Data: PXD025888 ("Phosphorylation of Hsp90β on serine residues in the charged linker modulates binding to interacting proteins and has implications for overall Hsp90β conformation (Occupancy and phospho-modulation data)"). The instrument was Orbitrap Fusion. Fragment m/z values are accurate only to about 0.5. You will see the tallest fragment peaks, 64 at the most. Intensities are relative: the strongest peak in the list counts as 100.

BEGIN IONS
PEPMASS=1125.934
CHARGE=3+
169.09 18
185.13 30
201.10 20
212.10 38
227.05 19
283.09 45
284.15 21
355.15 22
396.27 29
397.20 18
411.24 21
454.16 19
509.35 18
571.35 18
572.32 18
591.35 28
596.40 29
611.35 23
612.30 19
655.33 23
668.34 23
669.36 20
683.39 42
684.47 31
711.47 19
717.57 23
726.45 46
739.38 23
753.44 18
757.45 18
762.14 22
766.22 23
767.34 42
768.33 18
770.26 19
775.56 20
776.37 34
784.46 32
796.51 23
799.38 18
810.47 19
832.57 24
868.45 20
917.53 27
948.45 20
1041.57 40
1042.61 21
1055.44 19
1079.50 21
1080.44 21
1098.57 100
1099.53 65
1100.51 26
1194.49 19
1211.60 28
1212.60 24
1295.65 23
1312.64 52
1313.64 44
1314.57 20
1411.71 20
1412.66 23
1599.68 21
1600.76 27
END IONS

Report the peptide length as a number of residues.
Residue count: 33.

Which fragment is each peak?
* 1098.57 = y_11+
* 1099.53 = y_11+ 13C
* 1312.64 = y_13+
* 726.45 = b_14++
* 283.09 = y_3+
* 1313.64 = y_13+ 13C
* 683.39 = y_7+
* 767.34 = b_7-NH3+
* 1041.57 = y_10+
* 212.10 = y_2+
* 776.37 = b_15++
* 784.46 = b_7+
* 396.27 = y_4+
* 596.40 = y_6+
* 1211.60 = y_12+
* 917.53 = b_18++
* 1212.60 = y_12+ 13C
* 832.57 = b_16++
* 1295.65 = y_13-NH3+ or a_12+
* 796.51 = y_8+
* 1042.61 = y_10+ 13C
* 1079.50 = b_10+
* 1411.71 = y_14+
* 1194.49 = b_11+
* 768.33 = b_7-NH3+ 13C
* 509.35 = y_5+

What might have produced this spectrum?
EK(+8.01)GFDQAPVVDEAGVILGMVTLGNMLSSLLAGK(+8.01)
Match probability: 99%
Lower-ranked matches: nothing close